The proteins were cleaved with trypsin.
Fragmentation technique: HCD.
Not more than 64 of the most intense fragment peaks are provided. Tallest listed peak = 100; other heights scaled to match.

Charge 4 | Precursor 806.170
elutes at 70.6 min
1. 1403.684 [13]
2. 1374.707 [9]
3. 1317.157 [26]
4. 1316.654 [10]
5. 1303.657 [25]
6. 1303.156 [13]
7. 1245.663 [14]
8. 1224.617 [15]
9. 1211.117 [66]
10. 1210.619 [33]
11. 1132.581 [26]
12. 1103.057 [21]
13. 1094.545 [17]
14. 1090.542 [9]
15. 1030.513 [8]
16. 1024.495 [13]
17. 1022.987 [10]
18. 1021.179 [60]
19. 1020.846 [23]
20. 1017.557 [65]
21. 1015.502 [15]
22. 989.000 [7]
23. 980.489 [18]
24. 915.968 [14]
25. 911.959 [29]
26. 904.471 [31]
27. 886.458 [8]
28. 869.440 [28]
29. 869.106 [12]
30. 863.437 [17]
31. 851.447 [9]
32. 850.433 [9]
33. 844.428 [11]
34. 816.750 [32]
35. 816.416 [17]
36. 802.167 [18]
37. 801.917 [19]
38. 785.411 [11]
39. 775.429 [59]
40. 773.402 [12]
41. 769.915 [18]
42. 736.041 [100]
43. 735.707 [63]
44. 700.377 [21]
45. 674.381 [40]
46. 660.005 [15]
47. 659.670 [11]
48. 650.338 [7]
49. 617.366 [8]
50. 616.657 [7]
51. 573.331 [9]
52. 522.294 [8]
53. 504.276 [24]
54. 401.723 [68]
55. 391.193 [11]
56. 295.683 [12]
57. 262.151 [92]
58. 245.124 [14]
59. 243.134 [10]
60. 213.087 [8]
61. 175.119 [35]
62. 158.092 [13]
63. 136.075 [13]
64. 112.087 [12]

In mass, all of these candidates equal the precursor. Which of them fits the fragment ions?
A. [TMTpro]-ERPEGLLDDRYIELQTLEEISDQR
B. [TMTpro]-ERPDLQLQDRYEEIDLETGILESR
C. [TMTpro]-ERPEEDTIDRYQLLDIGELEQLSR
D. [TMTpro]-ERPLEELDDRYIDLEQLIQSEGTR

(B)

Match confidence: 0.99
Peak assignments: 112.087 Imm-R-NH3 | 136.075 Imm-Y | 158.092 y1-NH3 | 175.119 y1 | 213.087 int PD | 243.134 int EI | 245.124 y2-NH3 | 262.151 y2 | 295.683 b2^2 | 391.193 y3 | 401.723 b4^2 | 504.276 y4 | 522.294 b6^2 | 573.331 b2-NH3 | 616.657 b12^3 | 617.366 y5 | 659.670 b13^3 | 660.005 b13^3 isotope | 674.381 y6 | 700.377 b9^2 | 735.707 b15^3 | 736.041 b15^3 isotope | 769.915 b10-NH3^2 | 773.402 b16^3 | 775.429 y7 | 785.411 b4-NH3 | 801.917 p-NH3^4 | 802.167 p-NH3^4 isotope | 816.416 b17^3 | 816.750 b17^3 isotope | 851.447 b11-NH3^2 | 869.106 b19^3 | 869.440 b19^3 isotope | 886.458 y8-H2O | 904.471 y8 | 911.959 y15^2 | 915.968 b12-NH3^2 | 980.489 b13-NH3^2 | 989.000 b13^2 | 1017.557 y9 | 1024.495 y17-H2O^2 | 1094.545 b15-NH3^2 | 1103.057 b15^2 | 1132.581 y10 | 1210.619 y20^2 | 1211.117 y20^2 isotope | 1245.663 y11 | 1303.156 b19^2 | 1303.657 b19^2 isotope | 1316.654 y22^2 | 1317.157 y22^2 isotope | 1374.707 y12